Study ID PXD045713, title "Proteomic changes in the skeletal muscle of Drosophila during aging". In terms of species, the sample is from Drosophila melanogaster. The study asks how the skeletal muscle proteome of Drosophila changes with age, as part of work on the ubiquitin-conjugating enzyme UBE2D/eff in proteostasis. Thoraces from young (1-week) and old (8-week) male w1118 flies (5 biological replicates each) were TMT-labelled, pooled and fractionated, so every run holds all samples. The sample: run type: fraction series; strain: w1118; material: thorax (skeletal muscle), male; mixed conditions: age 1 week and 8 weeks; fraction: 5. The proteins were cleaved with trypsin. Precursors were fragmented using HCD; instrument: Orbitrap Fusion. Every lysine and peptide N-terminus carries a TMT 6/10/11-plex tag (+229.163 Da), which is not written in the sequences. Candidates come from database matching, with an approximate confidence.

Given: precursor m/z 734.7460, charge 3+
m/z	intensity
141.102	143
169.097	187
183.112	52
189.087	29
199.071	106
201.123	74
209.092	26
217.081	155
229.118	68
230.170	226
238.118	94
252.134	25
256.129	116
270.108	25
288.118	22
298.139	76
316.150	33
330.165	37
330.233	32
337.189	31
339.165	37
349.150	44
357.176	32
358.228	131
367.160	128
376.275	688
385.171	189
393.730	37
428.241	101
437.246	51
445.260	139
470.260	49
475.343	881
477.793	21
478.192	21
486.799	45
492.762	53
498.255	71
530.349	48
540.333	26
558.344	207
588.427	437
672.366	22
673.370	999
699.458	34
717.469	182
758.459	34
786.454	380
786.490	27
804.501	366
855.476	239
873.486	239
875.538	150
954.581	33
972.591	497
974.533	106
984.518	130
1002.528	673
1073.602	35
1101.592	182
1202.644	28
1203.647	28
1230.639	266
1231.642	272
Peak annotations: 376.275 y1 +K, 475.343 y2 +V, 588.427 y3 +I, 717.469 y4 +E, 804.501 y5 +S, 875.538 y6 +A, 972.591 y7 +P, 486.799 y7^2, 358.228 b1 +Q, 445.260 b2 +S, 558.344 b3 +I, 673.370 b4 +D, 786.454 b5 +I, 873.486 b6 +S, 1002.528 b7 +E, 1101.592 b8 +V, 1230.639 b9 +E, 699.458 y4-H2O, 786.490 y5-H2O, 954.581 y7-H2O, 477.793 y7-H2O^2, 540.333 b3-H2O, 855.476 b6-H2O, 984.518 b7-H2O, 330.233 a1, 530.349 a3, 758.459 a5, 974.533 a7, 1073.602 a8, 1202.644 a9, 141.102 internal PA-CO, 169.097 internal PA, 183.112 internal SI-H2O, 189.087 internal SE-CO, 199.071 internal SE-H2O, 201.123 internal SI, 217.081 internal SE, 229.118 internal ID, 238.118 internal PAS-H2O, 256.129 internal PAS, 270.108 internal ASE-H2O, 288.118 internal ASE, 298.139 internal EPA, 316.150 internal SID, 330.165 internal ISE, 385.171 internal EPAS, 498.255 internal PASEI, 230.170 cleaved tag, 1203.647 a9 iso1, 1231.642 b9 iso1
Top hit: QSIDISEVEPASEIVK
Conf.: very strong
Next best: -
Modifications: only the fixed ones | Chemical formula: C91[13C]8H166N20[15N]2O33 | Theoretical neutral mass: 2201.2197 Da | Error: -1.6 ppm | Bond coverage: 15 of 15 | Protein: Glutamate synthase [NADH] (Glts, M9NFH8) | Position in protein: 937-952 | Taxon: Drosophila melanogaster